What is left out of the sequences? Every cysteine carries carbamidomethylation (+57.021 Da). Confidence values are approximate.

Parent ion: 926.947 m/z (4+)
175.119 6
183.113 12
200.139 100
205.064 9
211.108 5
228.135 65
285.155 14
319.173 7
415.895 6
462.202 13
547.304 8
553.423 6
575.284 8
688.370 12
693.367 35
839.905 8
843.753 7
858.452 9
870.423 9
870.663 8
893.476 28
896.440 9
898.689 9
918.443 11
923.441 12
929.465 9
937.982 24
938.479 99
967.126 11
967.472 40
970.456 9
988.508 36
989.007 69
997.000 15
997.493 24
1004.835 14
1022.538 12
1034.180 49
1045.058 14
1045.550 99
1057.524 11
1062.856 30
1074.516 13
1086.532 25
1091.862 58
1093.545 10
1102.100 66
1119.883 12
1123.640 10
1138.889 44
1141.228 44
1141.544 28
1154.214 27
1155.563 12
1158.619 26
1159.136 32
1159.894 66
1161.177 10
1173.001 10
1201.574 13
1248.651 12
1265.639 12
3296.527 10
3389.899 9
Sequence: NLGM[+15.9949]SSSLNQQGAHSALSSASTSSHNLQSIFNIGSR
Certainty: high
PTMs: oxidation on M4; Formula: C151H246N50O57S; Calculated mass: 3703.7609 Da; Matched intensity: 33%; Species: Homo sapiens; Measured neutral mass: 3703.759 Da; Residues the ladder does not order: N1-L2, M4-S5, L8-Q11, G12-L17, S18-H25, N26-Q28, F31-N32, G34-S35
Fragment annotation:
175.119: y1
200.139: a2
211.108: b2-17
228.135: b2
285.155: b3
319.173: y3
693.367: y6
843.753: y25^3
893.476: y8
967.126: b29^3
970.456: b20-18^2
997.000: y19^2
997.493: y19^2 iso1
1004.835: y29^3
1062.856: y31^3
1091.862: b32^3
1159.894: y34^3
1248.651: y11

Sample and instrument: The sample under study is from Homo sapiens. Recorded for this sample: run type: fraction series; strain: HEK293; material: cells; dose: 250 µg peptide; fraction: 05. Acquired with HCD fragmentation.